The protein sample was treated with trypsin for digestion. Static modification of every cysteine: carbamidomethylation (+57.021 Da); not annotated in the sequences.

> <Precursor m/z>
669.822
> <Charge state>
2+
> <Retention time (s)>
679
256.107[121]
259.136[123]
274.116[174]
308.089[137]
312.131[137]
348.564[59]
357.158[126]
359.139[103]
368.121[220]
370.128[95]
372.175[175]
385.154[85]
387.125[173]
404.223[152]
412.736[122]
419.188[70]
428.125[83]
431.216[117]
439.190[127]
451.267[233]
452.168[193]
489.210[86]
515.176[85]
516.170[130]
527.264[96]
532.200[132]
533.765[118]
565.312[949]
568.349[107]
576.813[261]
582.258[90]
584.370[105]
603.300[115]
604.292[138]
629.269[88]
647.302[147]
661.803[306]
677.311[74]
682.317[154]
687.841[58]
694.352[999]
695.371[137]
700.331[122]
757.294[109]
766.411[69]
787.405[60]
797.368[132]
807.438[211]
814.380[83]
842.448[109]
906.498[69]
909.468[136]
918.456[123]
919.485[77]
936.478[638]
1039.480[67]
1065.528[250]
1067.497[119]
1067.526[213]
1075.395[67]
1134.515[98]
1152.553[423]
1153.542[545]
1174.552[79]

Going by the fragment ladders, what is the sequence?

With a charge of 2+, the precursor at m/z 669.822 amounts to 1337.629 Da as a neutral molecule.

y ions read from the C-terminal end; the starting point is water plus a proton (19.018):
y? 451.267: +432.249 = a gap of unknown composition
y? 565.312: +114.045 = N
y? 694.352: +129.040 = E
y? 807.438: +113.086 = L/I
y? 936.478: +129.040 = E
y? 1065.528: +129.050 = E
y? 1152.553: +87.025 = S
The whole peptide (MH+) lies 186.08 above the last y ion, matching W

b series, read from the N-terminus, beginning at a proton (1.007):
b2 274.116: +273.109 = possibly C(+57.02) + L/I, or S + W (order not shown)
b4 532.200: +258.084 = a mass that would fit E + E

Putting the steps together: WSEELEN[gap 432.249]. This is not a full sequence. L stands for leucine or isoleucine, which have the same mass.

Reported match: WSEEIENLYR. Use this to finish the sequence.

The gap of 432.249 is LYR, calculated 432.249.
The peptide's calculated mass is 1337.625 Da.

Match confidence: 99%
Labelled peaks: 256.107 b2-H2O, 274.116 b2, 372.175 internal EEI, 385.154 b3-H2O, 404.223 y6^2, 451.267 y3, 532.200 b4, 565.312 y4, 694.352 y5, 807.438 y6, 918.456 y7-H2O, 936.478 y7, 1065.528 y8, 1152.553 y9